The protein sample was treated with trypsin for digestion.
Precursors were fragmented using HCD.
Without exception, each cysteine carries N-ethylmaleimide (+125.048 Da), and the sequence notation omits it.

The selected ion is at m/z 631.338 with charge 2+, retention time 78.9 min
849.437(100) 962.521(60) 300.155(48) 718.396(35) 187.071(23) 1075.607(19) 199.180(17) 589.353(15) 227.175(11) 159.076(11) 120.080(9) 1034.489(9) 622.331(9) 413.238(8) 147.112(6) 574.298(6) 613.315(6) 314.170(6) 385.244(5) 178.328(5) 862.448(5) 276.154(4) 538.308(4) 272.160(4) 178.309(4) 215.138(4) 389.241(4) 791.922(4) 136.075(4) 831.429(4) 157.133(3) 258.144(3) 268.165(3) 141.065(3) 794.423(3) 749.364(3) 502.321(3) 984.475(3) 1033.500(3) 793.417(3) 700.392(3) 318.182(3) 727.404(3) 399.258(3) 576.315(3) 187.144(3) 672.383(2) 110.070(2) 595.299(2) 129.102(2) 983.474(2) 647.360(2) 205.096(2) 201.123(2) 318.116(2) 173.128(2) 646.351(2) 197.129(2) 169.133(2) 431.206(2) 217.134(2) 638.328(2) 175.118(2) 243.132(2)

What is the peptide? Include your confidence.
GELLMESLLEK - 0.99

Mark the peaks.
129.102 = y1-18, 147.112 = y1, 159.076 = a2, 173.128 = internal-SL-28, 187.071 = b2, 199.180 = internal-LL-28, 201.123 = internal-SL, 215.138 = internal-EL-28, 227.175 = internal-LL, 243.132 = internal-EL, 258.144 = y2-18, 272.160 = a3, 276.154 = y2, 300.155 = b3, 385.244 = a4, 389.241 = y3, 413.238 = b4, 502.321 = y4, 538.308 = y9(2+), 589.353 = y5, 622.331 = parent-18(2+), 700.392 = y6-18, 718.396 = y6, 831.429 = y7-18, 849.437 = y7, 962.521 = y8, 1075.607 = y9

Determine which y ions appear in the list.
y1, y2, y3, y4, y5, y6, y7, y8 and y9.

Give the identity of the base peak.
m/z 849.437 is identified as y7, representing the last 7 residues (MESLLEK), charge 1+.